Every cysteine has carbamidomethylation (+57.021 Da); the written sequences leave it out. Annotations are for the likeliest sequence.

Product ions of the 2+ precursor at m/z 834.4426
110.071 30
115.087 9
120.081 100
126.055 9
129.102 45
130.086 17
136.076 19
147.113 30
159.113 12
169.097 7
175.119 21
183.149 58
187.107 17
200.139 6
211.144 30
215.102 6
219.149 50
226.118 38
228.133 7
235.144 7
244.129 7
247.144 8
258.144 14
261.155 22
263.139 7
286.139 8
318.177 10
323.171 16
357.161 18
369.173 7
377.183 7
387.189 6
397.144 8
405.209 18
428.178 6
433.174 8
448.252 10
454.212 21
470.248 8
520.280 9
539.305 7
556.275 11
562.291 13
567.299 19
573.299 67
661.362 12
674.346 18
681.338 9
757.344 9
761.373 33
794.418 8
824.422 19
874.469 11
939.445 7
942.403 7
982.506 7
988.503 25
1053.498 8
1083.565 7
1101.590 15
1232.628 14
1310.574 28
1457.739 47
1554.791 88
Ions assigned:
129.10 → y1-18
130.09 → y1-17
147.11 → y1
169.10 → internal PA
183.15 → a2
200.14 → internal IN-28
211.14 → b2
226.12 → internal PQ
228.13 → internal IN
244.13 → y2-17
261.16 → y2
286.14 → internal STP
318.18 → y3
323.17 → internal PPQ
357.16 → internal PQM
405.21 → y4
454.21 → internal PPQM
556.28 → y6-17
567.30 → b5
573.30 → y6
674.35 → y7
681.34 → internal PPQMIN
761.37 → y8
794.42 → b7
874.47 → y9
988.50 → y10
1101.59 → y11
1232.63 → y12
1457.74 → y14
1554.79 → y15
ID: LPPQMINLSTPASGNK [99%]
Modifications: none
Molecular formula: C72H122N20O23S
Calculated mass: 1666.8712 Da
Precursor mass error: -0.4 ppm
Intensity explained: 59%
Bonds covered: 13 of 15

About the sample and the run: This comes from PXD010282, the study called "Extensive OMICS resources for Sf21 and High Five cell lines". Species listed for the study: Spodoptera frugiperda and Trichoplusia ni. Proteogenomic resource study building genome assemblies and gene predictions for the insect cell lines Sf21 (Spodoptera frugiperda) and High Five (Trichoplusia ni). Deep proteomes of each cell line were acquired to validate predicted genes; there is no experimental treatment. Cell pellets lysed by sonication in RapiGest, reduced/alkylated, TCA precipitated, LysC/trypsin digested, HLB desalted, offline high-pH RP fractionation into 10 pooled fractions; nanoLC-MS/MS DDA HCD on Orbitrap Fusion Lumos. Sample details: strain: Sf21; material: cells; extract: tryptic peptides, high pH reversed-phase prefractionated; method: MaxQuant Andromeda peak list, HCD FTMS. Protein digestion was performed with trypsin. Processing: isotope clusters collapsed and converted to charge 1; other peaks left as measured.